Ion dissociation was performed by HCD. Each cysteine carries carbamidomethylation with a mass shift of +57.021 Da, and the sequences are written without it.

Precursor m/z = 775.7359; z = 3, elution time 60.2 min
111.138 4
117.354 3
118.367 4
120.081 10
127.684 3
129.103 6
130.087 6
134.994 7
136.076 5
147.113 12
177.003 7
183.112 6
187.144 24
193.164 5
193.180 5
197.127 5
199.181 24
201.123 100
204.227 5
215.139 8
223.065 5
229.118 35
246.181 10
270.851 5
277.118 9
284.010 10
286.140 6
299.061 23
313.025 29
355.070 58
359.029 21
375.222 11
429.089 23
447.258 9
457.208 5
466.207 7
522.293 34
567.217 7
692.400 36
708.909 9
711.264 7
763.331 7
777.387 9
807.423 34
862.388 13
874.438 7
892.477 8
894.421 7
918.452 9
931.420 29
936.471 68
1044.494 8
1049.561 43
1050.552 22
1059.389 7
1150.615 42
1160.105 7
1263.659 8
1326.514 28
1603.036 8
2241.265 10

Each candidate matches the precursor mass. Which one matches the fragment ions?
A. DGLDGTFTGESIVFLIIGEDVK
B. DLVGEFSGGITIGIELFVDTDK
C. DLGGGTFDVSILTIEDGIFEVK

Select C (DLGGGTFDVSILTIEDGIFEVK). b and y ion matches: 3 for A, 3 for B and 14 for C.

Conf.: high, 99%
Fragment assignments: a2 at 201.123; y8 at 936.471; y9 at 1049.561; y10 at 1150.615; y6 at 692.400; b2 at 229.118; y4 at 522.293; y7 at 807.423; b10-H2O at 931.420; internal LT-CO at 187.144; b9 at 862.388; y1 at 147.113; y3 at 375.222; y2 at 246.181; Imm-F at 120.081; internal FE at 277.118; y8-H2O at 918.452; internal LT at 215.139; b11-H2O at 1044.494; y11 at 1263.659; b8 at 763.331; b3 at 286.140; y1-H2O at 129.103; y1-NH3 at 130.087; internal LT-H2O at 197.127